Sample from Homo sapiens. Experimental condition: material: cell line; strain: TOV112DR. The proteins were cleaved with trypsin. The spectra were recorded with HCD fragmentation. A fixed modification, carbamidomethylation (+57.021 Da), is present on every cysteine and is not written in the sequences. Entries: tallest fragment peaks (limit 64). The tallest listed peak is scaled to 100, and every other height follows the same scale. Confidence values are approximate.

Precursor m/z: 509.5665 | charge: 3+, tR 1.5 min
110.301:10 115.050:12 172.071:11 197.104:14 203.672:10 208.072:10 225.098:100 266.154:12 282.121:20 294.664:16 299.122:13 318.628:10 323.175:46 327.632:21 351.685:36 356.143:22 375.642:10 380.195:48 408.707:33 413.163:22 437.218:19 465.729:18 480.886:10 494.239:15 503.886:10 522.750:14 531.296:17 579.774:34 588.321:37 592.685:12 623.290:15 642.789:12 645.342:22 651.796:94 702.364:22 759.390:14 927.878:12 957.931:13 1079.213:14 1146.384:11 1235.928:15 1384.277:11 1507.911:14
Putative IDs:
1. SHGSGGGGGGGGGGGGGNRK [99%]
Elemental formula: C56H91N27O24 | Calculated monoisotopic mass: 1525.6730 Da | Share of listed intensity explained: 84% | Bonds covered: 13 of 19 | From protein: Putative ATP-dependent RNA helicase DHX57 (DHX57, Q6P158) | Species: Homo sapiens | Measured neutral mass: 1525.678 Da
Ions assigned:
110.301 10 none
115.050 12 GG internal
172.071 11 GN internal
197.104 14 a2
203.672 10 none
208.072 10 none
225.098 100 b2
266.154 12 y5++
282.121 20 b3
294.664 16 y6++
299.122 13 b8++
318.628 10 b9-H2O++
323.175 46 y7++
327.632 21 b9++
351.685 36 y8++
356.143 22 b10++
375.642 10 none
380.195 48 y9++
408.707 33 y10++
413.163 22 b12++
437.218 19 y11++
465.729 18 y12++
480.886 10 none
494.239 15 y13++
503.886 10 prec-NH3+++
522.750 14 y14++
531.296 17 y5
579.774 34 y16++
588.321 37 y6
592.685 12 none
623.290 15 y17++
642.789 12 y18-H2O++
645.342 22 y7
651.796 94 y18++
702.364 22 y8
759.390 14 y9
927.878 12 none
957.931 13 none
1079.213 14 none
1146.384 11 none
1235.928 15 none
1384.277 11 none
1507.911 14 none